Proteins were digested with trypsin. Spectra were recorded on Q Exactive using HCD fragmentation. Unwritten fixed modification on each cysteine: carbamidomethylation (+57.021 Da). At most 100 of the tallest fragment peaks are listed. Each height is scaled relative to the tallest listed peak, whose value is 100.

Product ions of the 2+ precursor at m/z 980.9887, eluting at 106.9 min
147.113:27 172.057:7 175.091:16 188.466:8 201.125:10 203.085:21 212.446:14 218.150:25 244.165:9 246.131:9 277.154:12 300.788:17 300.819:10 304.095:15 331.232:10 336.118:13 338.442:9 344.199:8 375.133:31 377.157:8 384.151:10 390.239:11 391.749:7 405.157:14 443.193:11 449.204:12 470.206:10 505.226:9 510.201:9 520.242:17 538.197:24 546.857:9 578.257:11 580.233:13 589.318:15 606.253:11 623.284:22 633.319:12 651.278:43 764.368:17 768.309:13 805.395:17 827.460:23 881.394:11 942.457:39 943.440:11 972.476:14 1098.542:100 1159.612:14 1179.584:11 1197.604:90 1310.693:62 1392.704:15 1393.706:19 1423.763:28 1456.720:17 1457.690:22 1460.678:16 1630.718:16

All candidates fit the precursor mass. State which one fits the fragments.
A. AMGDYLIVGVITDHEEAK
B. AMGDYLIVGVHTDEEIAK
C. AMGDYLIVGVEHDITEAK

Final answer: B, AMGDYLIVGVHTDEEIAK. b and y ions with a match: 12 for A, 16 for B and 12 for C.

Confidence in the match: confident, 99%
Peak identities: y1+ 147.113 | a2+ 175.091 | y2-NH3+ 201.125 | b2+ 203.085 | y2+ 218.150 | int. YL 277.154 | int. MGD 304.095 | y3+ 331.232 | int. GDY 336.118 | b4+ 375.133 | int. YLI 390.239 | int. GDYL 449.204 | a5+ 510.201 | b5+ 538.197 | y5+ 589.318 | a6+ 623.284 | b6+ 651.278 | b7+ 764.368 | y7+ 805.395 | y8+ 942.457 | precursor-NH3++ 972.476 | y10+ 1098.542 | y11-H2O+ 1179.584 | y11+ 1197.604 | y12+ 1310.693 | y13+ 1423.763 | b15+ 1630.718